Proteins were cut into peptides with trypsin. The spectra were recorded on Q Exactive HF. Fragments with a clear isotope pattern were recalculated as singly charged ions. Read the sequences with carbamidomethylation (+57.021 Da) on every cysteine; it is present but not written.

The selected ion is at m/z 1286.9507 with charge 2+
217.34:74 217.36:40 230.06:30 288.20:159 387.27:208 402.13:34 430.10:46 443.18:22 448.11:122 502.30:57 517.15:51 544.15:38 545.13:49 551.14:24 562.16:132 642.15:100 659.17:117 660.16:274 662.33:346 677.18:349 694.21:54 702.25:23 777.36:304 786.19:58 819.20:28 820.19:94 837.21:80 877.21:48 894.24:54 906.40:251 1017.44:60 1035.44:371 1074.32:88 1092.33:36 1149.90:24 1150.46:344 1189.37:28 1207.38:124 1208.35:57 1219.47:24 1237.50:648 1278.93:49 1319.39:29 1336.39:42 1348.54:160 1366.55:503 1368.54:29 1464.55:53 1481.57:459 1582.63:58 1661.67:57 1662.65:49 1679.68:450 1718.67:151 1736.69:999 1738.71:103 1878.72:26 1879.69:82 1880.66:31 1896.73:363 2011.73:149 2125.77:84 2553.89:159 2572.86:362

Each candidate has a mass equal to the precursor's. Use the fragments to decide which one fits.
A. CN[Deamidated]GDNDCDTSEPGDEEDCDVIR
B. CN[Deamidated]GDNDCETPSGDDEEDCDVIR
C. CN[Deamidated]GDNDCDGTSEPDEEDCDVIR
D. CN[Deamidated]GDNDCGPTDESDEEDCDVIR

D
Ion matches (b and y): 16 for A, 16 for B, 16 for C and 25 for D.

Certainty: 0.95
Identified fragments: 288.20 = y2, 387.27 = y3, 402.13 = int(N[Deamidated]GDN), 430.10 = b4-H2O, 443.18 = int(PTDE), 448.11 = b4, 502.30 = y4, 544.15 = b5-H2O, 545.13 = b5-NH3, 562.16 = b5, 659.17 = b6-H2O, 660.16 = b6-NH3, 662.33 = y5, 677.18 = b6, 777.36 = y6, 819.20 = b7-H2O, 820.19 = b7-NH3, 837.21 = b7, 877.21 = b8-NH3, 894.24 = b8, 906.40 = y7, 1017.44 = y8-H2O, 1035.44 = y8, 1074.32 = b10-H2O, 1092.33 = b10, 1150.46 = y9, 1189.37 = b11-H2O, 1207.38 = b11, 1237.50 = y10, 1319.39 = b12-NH3, 1336.39 = b12, 1348.54 = y11-H2O, 1366.55 = y11, 1464.55 = y12-NH3, 1481.57 = y12, 1582.63 = y13, 1661.67 = y14-H2O, 1662.65 = y14-NH3, 1679.68 = y14, 1718.67 = y15-H2O, 1736.69 = y15, 1878.72 = y16-H2O, 1879.69 = y16-NH3, 1896.73 = y16, 2011.73 = y17, 2125.77 = y18